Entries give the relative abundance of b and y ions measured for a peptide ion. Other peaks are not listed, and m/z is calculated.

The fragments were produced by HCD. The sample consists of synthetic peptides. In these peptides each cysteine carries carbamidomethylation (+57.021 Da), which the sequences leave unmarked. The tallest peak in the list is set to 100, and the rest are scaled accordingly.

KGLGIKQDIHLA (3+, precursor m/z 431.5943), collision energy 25
1. [186.124,1] b2
2. [203.139,20] y2
3. [299.208,3] b3
4. [340.198,8] y3
5. [348.687,8] y6^2+
6. [356.229,3] b4
7. [363.237,3] b7^2+
8. [412.735,8] y7^2+
9. [420.751,14] b8^2+
10. [453.282,14] y4
11. [469.313,17] b5
12. [477.293,6] b9^2+
13. [497.788,6] y9^2+
14. [545.822,100] b10^2+
15. [554.330,7] y10^2+
16. [568.309,11] y5
17. [582.840,56] y11^2+
18. [597.408,9] b6
19. [602.364,2] b11^2+
20. [696.367,13] y6
21. [824.462,3] y7
22. [953.578,1] b9

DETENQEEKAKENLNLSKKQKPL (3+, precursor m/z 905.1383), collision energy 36
1. [229.155,100] y2
2. [245.077,36] b2
3. [346.124,13] b3
4. [357.250,11] y3
5. [414.769,1] y7^2+
6. [471.311,1] y8^2+
7. [475.167,3] b4
8. [485.308,2] y4
9. [589.210,3] b5
10. [613.403,5] y5
11. [641.896,1] y11^2+
12. [651.794,1] b11^2+
13. [716.315,1] b12^2+
14. [717.269,3] b6
15. [741.498,2] y6
16. [773.337,2] b13^2+
17. [805.983,1] y14^2+
18. [828.530,7] y7
19. [846.311,1] b7
20. [870.031,2] y15^2+
21. [941.614,3] y8
22. [999.073,2] y17^2+
23. [1120.124,3] y19^2+
24. [1174.486,2] b10
25. [1179.083,3] b20^2+
26. [1184.645,2] y20^2+
27. [1243.130,3] b21^2+

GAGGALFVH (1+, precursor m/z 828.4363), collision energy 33
1. [156.077,100] y1
2. [255.145,55] y2
3. [314.146,43] b5
4. [402.214,33] y3
5. [427.230,42] b6
6. [574.298,33] b7
7. [673.367,16] b8
8. [700.378,14] y7

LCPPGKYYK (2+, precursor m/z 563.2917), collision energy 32
1. [147.113,40] y1
2. [274.122,30] b2
3. [378.208,12] y6^2+
4. [426.734,40] y7^2+
5. [473.239,4] y3
6. [658.356,7] y5
7. [755.409,25] y6
8. [852.461,100] y7
9. [979.471,4] b8

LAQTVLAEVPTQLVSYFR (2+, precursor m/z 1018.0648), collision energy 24
1. [313.187,11] b3
2. [322.187,4] y2
3. [414.235,7] b4
4. [513.303,25] b5
5. [572.283,11] y4
6. [626.387,14] b6
7. [697.424,11] b7
8. [784.435,5] y6
9. [826.467,16] b8
10. [925.535,20] b9
11. [1110.594,100] y9
12. [1209.663,31] y10
13. [1338.705,33] y11
14. [1409.742,47] y12
15. [1522.826,40] y13
16. [1621.895,5] y14

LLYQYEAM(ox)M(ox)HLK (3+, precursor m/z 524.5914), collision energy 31
1. [147.113,35] y1
2. [227.175,75] b2
3. [260.197,11] y2
4. [397.256,6] y3
5. [527.738,37] y8^2+
6. [544.291,8] y4
7. [591.768,41] y9^2+
8. [673.299,57] y10^2+
9. [691.327,9] y5
10. [729.841,27] y11^2+
11. [762.364,34] y6
12. [891.406,37] y7
13. [1054.470,100] y8

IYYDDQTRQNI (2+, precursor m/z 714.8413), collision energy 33
1. [132.102,2] y1
2. [246.145,3] y2
3. [277.155,41] b2
4. [374.203,2] y3
5. [440.218,1] b3
6. [530.305,13] y4
7. [555.245,1] b4
8. [576.768,1] y9^2+
9. [631.352,18] y5
10. [670.272,1] b5
11. [759.411,32] y6
12. [874.438,39] y7
13. [989.465,56] y8
14. [1055.479,4] b8
15. [1152.528,100] y9
16. [1183.538,2] b9
17. [1297.581,2] b10
18. [1315.591,22] y10

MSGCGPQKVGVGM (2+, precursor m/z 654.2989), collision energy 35
1. [150.058,57] y1
2. [207.080,100] y2
3. [219.080,39] b2
4. [276.101,15] b3
5. [306.148,7] y3
6. [363.170,5] y4
7. [408.226,13] y8^2+
8. [436.132,8] b4
9. [462.238,7] y5
10. [493.153,5] b5
11. [516.752,3] y10^2+
12. [590.333,38] y6
13. [718.265,9] b7
14. [718.392,4] y7
15. [815.444,23] y8
16. [846.360,8] b8
17. [872.466,27] y9
18. [945.428,11] b9
19. [1002.450,25] b10
20. [1032.496,3] y10
21. [1089.518,8] y11
22. [1101.518,4] b11
23. [1158.539,2] b12
24. [1176.550,7] y12

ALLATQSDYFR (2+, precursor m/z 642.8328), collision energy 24
1. [175.119,5] y1
2. [185.128,65] b2
3. [298.213,58] b3
4. [322.187,5] y2
5. [369.250,23] b4
6. [408.188,1] y6^2+
7. [458.712,17] y7^2+
8. [470.297,9] b5
9. [485.251,5] y3
10. [494.230,4] y8^2+
11. [550.772,40] y9^2+
12. [598.356,4] b6
13. [600.278,10] y4
14. [607.314,4] y10^2+
15. [685.388,2] b7
16. [687.310,43] y5
17. [800.415,1] b8
18. [815.368,44] y6
19. [916.416,96] y7
20. [963.478,1] b9
21. [987.453,100] y8
22. [1100.537,41] y9